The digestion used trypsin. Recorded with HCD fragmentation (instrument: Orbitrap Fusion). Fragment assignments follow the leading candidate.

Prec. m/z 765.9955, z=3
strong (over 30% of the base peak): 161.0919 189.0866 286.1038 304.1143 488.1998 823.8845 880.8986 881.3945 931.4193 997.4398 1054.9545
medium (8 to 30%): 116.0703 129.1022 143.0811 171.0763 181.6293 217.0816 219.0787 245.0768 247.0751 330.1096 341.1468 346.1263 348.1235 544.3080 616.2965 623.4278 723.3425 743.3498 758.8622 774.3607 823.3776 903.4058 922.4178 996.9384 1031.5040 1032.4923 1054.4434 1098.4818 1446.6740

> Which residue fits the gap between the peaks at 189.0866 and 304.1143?
Subtraction gives 115.0277, which matches the residue mass of aspartate (D) (115.0269).

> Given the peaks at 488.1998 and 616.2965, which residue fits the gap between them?
Gap 128.0967: lysine (K), residue mass 128.0950.

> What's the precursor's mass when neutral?
The neutral mass is 2294.965 Da, from (m/z − 1.00728) × 3.

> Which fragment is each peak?
488.1998,y5
616.2965,y6
774.3607,y8
903.4058,y9
1031.5040,y10
723.3425,y14^2+
758.8622,y15^2+
823.3776,y16^2+
880.8986,y17^2+
931.4193,y18^2+
996.9384,y19^2+
1054.4434,y20^2+
189.0866,b2
304.1143,b3
922.4178,y18-H2O^2+
171.0763,b2-H2O
286.1038,b3-H2O
161.0919,a2
217.0816,int. TD
219.0787,int. DM-CO
245.0768,int. DE
247.0751,int. DM
330.1096,int. DMT-H2O
341.1468,int. PDGA
346.1263,int. TDE
348.1235,int. DMT
881.3945,y17^2+ 13C
997.4398,y19^2+ 13C

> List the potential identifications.
TSDMTDEAGDEIKEASKPDGAE (0.99)

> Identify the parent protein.
14-3-3-like protein GF14 psi (GRF3, P42644), residues 234 to 255; number of other genes with the same peptide: 1.